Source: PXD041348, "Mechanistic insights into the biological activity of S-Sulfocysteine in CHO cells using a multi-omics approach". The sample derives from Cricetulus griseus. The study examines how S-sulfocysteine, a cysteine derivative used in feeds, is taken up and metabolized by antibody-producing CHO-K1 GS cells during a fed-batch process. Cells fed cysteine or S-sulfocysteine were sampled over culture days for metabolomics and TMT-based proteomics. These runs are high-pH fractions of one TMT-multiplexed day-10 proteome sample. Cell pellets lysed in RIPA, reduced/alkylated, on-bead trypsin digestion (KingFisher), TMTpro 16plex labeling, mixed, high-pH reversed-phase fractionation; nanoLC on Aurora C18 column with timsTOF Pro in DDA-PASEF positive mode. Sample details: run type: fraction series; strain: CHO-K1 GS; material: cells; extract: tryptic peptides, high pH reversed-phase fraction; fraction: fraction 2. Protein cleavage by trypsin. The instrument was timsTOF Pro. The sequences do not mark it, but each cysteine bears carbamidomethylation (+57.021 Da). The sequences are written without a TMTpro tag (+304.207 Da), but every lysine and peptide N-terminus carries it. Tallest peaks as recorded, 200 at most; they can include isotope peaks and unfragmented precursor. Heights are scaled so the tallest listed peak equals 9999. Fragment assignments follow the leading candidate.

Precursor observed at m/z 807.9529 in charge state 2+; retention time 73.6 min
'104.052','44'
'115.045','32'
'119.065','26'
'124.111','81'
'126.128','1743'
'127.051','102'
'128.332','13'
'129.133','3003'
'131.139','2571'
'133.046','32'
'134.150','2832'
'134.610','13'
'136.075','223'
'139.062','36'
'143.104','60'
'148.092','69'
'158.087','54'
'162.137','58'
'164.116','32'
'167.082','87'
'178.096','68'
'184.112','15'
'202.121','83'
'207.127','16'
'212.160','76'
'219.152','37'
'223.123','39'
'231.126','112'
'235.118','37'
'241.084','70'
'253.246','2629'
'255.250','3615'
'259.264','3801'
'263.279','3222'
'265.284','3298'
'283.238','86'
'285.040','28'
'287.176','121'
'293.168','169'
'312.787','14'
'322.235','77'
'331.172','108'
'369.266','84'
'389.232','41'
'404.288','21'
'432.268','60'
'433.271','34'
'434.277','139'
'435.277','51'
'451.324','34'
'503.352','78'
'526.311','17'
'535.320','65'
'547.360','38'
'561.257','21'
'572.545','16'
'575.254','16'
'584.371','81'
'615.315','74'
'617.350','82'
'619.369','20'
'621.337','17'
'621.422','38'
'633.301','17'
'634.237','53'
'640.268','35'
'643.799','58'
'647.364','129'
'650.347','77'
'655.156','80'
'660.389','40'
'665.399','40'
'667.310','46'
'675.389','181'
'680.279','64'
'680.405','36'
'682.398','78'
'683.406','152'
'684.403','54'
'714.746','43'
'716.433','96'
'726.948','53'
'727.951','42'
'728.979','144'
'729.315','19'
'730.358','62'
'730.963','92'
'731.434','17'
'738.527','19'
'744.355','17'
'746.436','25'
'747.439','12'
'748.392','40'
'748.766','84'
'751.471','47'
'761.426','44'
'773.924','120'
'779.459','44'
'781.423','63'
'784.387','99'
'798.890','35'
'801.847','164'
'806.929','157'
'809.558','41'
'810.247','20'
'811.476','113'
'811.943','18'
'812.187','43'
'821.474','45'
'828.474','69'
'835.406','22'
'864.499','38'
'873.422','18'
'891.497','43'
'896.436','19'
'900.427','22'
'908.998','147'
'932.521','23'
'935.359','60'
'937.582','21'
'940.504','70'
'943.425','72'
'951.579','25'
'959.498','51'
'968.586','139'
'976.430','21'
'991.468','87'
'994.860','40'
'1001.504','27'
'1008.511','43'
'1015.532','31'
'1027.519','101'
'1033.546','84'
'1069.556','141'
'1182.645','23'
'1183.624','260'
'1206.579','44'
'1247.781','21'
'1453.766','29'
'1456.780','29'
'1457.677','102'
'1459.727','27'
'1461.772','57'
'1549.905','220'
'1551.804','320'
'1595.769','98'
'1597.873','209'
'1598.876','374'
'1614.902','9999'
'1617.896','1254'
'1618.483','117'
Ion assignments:
1614.902 prec+
129.133 reporter ion
134.150 reporter ion
131.139 reporter ion
126.128 reporter ion
675.389 b3+
683.406 y3+
1069.556 y6+
811.476 y4+
1033.546 b6+
940.504 y5+
684.403 y3+ isotope
104.052 M immonium
665.399 y3-H2O+
451.324 y1+
1015.532 b6-H2O+
1182.645 y7+
Interpretation: QIEEQTMK 90%
Modified residues: only the fixed ones
Chemical formula: C57[13C]14H121N13[15N]4O22S
Calculated monoisotopic mass: 1613.8944 Da
Cleavages seen: 7 of 7
Stretches of unproven order: none